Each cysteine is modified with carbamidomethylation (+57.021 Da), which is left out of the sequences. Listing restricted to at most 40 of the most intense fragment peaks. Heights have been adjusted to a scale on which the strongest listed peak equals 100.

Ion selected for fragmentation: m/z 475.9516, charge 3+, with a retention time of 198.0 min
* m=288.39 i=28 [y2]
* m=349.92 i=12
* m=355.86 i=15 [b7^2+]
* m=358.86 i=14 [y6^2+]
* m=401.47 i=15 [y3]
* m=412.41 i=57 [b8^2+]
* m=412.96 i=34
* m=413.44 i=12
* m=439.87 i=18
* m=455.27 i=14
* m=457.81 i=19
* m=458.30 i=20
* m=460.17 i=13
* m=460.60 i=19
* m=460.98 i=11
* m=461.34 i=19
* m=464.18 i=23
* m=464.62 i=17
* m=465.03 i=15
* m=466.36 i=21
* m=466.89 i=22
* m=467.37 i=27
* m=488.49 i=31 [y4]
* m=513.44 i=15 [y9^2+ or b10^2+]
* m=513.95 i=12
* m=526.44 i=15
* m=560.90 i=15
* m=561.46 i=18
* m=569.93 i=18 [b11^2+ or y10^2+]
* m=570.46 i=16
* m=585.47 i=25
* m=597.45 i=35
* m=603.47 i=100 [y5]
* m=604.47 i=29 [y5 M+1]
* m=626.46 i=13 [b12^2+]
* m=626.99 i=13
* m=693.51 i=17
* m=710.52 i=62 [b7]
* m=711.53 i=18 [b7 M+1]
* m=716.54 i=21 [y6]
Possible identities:
#1 ETGLIVPLDSLLR (40%)

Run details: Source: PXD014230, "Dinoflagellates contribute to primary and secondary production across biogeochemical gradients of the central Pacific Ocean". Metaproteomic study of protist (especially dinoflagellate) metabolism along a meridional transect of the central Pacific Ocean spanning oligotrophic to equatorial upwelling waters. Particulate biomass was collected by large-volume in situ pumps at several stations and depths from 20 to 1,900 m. Conditions of this sample: organism: marine plankton community; material: particulate biomass on filter; setting: 300 m depth; station: 5. Digestion enzyme: trypsin. The instrument in this experiment was Orbitrap Fusion. Fragment m/z values are accurate only to about 0.5.